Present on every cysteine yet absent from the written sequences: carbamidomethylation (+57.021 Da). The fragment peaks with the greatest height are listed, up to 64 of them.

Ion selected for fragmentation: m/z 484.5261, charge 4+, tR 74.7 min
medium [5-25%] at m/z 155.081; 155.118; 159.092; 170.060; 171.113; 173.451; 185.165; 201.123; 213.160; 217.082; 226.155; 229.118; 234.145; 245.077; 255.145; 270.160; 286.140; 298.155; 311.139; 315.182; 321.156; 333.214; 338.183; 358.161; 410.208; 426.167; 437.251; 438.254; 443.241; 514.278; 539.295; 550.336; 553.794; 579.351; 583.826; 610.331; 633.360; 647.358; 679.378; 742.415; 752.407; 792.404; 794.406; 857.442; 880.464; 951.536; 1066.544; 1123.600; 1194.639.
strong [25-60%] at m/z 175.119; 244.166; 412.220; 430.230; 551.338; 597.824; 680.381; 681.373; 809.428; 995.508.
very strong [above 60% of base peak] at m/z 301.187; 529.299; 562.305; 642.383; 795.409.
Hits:
#1 KWQAAGRLPDAVIVEGPK	99%
Mods: none
Chemical formula: C88H143N25O24
Calculated monoisotopic mass: 1934.0738 Da
Precursor error: +0.8 ppm
Explained intensity: 51%
Backbone bonds with an ion: 10 of 17
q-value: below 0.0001
Organism: Fusobacterium nucleatum
Measured neutral mass: 1934.075 Da
Stretches of unproven order: K1-W2, A5-D10, P17-K18
Fragment ions: GP internal = 155.081 | imm(W) = 159.092 | AV internal = 171.113 | VI-CO internal = 185.165 | VE-CO internal = 201.123 | VI internal = 213.160 | y2-H2O = 226.155 | VE internal = 229.118 | y2 = 244.166 | DAV internal = 286.140 | b2-NH3 = 298.155 | y3 = 301.187 | b2 = 315.182 | y4-H2O = 412.220 | y4 = 430.230 | b3 = 443.241 | b4 = 514.278 | y5 = 529.299 | b10-NH3^2+ = 553.794 | b10^2+ = 562.305 | b11^2+ = 597.824 | y6 = 642.383 | b12^2+ = 647.358 | b10 = 1123.600 | b11 = 1194.639

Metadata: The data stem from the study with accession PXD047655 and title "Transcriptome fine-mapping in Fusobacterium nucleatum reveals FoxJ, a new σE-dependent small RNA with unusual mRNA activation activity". Origin (species): Fusobacterium nucleatum subsp. nucleatum ATCC 23726. Recorded for this sample: strain: ATCC 23726; material: cells; genome: NZ_CP028109.1. Digest: trypsin. Note that the data were acquired on Orbitrap Fusion with HCD fragmentation.